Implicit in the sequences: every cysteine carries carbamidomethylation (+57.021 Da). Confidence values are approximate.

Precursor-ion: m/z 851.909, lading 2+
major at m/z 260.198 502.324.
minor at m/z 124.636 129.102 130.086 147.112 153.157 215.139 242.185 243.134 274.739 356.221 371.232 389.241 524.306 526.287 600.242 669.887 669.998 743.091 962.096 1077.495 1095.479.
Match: SSNEPLSENDQIELK (0.90)
Modifications: none
Calculated mass: 1701.8057 Da
Matched intensity: 86%
Bond coverage: 4 of 14
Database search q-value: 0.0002
Stretches of unproven order: S1-Q11
Peaks accounted for: 129.10: y1-H2O+ | 130.09: y1-NH3+ | 147.11: y1+ | 215.14: internal-IE-CO | 242.19: y2-H2O+ | 243.13: internal-IE | 260.20: y2+ | 371.23: y3-H2O+ | 389.24: y3+ | 502.32: y4+

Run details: Sample origin: Flavobacterium johnsoniae. Sample conditions: strain: CJ1827 (streptomycin-resistant derivative of ATCC 17061); material: cell lysate; medium: Casitone Yeast Extract (CYE); extract: anti-GFP co-immunoprecipitation after DSSO cross-linking. Peptides were produced with trypsin as the protease. MS used: Q Exactive Plus. Peaks come from MaxQuant's processed lists, in which most multiply charged fragments are given as 1+.